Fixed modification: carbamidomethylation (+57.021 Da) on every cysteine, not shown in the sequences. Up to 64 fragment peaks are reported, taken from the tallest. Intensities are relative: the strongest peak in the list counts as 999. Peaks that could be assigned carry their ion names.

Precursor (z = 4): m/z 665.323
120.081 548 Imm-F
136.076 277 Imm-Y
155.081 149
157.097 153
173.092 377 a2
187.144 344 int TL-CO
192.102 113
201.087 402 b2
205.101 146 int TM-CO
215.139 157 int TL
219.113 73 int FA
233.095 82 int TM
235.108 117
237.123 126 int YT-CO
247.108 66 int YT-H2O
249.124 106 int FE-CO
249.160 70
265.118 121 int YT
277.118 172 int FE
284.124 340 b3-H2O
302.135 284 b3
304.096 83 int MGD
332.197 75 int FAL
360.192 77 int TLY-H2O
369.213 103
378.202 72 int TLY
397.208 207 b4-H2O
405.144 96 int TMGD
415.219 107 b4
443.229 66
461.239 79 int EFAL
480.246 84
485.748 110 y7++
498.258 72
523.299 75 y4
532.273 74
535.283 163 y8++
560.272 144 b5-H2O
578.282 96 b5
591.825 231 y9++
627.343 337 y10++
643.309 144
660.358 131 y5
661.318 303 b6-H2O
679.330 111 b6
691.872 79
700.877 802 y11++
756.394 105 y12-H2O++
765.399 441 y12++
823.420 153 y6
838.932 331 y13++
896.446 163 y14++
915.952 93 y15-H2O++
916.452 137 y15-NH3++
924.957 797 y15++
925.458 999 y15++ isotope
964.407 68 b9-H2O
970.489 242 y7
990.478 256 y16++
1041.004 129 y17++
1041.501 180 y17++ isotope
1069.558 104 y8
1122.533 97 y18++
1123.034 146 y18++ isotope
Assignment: AETLYTMGDFEFALVFYHRGYK, 99%
Modified residues: none
Calculated mass: 2657.2624 Da
Protein match: Outer dynein arm-docking complex subunit 4 (ODAD4, Q96NG3)
Location: 88-109
Species: Homo sapiens
Observed mass: 2657.263 Da
Order not shown by the fragments: A1-E2, R19-K22

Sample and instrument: Material from Homo sapiens was analysed. The protease here was trypsin. Precursor fragmentation: HCD.